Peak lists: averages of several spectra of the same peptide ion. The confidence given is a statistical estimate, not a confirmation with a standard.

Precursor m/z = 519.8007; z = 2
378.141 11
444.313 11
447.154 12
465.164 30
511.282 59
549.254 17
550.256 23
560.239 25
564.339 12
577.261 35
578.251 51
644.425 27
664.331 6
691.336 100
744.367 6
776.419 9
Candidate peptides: {"QEHSLLIAK": "90%"}
Modifications: none; Chemical formula: C46H79N13O14; Bonds covered: 2 of 8
Explained peaks: 444.313: y4+; 644.425: y6+; 378.141: b3-NH3+; 465.164: b4-NH3+; 577.261: b5-H2O+; 578.251: b5-NH3+; 691.336: b6-NH3+; 511.282: parent-NH3++

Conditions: Origin (species): Zea mays. Ion dissociation was performed by CID.